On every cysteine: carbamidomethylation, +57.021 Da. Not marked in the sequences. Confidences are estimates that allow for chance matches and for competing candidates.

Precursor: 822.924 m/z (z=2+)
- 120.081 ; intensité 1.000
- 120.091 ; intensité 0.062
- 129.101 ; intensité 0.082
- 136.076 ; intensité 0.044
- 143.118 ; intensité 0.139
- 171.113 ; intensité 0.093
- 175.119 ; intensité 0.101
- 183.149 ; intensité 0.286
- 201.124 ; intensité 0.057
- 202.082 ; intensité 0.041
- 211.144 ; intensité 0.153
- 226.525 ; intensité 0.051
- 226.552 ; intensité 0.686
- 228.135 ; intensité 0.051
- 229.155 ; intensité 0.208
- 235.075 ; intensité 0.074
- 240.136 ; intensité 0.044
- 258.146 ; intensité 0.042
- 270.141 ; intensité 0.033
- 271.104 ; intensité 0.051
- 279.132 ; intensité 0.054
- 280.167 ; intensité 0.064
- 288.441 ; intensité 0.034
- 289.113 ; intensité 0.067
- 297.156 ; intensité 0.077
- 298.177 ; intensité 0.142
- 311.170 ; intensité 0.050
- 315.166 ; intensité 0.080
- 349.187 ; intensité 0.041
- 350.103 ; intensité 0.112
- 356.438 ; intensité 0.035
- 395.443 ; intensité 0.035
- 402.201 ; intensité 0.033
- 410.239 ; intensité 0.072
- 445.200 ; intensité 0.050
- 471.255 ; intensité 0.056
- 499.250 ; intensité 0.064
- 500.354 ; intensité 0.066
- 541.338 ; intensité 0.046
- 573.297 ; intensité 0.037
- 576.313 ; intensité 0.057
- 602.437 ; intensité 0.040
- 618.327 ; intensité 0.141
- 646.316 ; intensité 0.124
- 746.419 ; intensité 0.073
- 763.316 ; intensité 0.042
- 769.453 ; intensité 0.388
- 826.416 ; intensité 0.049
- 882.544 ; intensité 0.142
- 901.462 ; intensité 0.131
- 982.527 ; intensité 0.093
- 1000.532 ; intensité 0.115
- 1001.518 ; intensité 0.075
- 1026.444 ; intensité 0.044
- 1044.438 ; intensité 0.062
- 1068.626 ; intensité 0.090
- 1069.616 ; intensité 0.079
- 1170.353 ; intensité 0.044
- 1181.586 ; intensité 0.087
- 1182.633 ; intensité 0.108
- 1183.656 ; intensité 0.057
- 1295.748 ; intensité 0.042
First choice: M(ox)SDLNWLPGDIVIR
Posterior probability: 0.99
Other candidates: n/a
Formula: C73H117N19O22S
Calculated monoisotopic mass: 1643.8341 Da
Bond coverage: 7 of 13
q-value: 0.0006
Protein match: DUF2905 domain-containing protein (CBS1_09180, A0ABX5QTW6)
Protein positions: 28-41
Species: Fervidobacterium changbaicum
Observed mass: 1643.833 Da
Residues whose order the peaks leave open: M1-S2, L4-N5, P8-D10, I11-I13
Ions assigned:
- 175.12: y1
- 235.08: b2
- 350.10: b3
- 500.35: y4
- 763.32: b6
- 769.45: y7
- 882.54: y8
- 1068.63: y9
- 1295.75: y11

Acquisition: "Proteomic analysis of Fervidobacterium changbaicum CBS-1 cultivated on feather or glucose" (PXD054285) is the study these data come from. Biological source: Fervidobacterium changbaicum. Experimental condition: strain: CBS-1; genome: CP026721. The proteins underwent trypsin digestion. Spectrometer: Orbitrap Exploris 480.